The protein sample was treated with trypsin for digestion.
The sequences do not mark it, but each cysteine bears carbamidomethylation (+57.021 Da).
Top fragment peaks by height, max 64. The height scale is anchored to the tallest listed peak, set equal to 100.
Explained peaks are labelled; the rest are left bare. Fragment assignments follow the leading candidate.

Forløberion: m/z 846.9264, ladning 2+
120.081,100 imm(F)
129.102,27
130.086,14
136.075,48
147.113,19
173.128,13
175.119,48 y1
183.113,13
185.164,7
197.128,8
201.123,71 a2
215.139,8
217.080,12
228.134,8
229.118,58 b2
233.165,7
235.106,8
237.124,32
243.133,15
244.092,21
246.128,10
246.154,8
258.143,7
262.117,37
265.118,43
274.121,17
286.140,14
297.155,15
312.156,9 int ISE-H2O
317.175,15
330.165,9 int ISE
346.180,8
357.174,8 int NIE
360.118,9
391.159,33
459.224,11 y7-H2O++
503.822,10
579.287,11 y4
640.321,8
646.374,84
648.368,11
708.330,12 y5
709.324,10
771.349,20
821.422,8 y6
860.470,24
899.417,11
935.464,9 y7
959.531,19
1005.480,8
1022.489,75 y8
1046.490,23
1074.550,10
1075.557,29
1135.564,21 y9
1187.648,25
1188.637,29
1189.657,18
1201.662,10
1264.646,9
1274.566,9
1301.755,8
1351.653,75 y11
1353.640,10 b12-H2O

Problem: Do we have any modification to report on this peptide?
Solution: No.

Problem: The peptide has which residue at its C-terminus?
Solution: Residue: arginine (R).

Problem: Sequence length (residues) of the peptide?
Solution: Length: 14 residues.

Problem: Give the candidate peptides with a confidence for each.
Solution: DLISEISNIEEQFR (near certain, 99%)
Likely also present: FNEILDVVDGIMVAR/2 at m/z 845.95, with y2 246.154, b2 262.117, b3 391.159, y6 646.374, y8 860.470, y9 959.531, y11 1187.648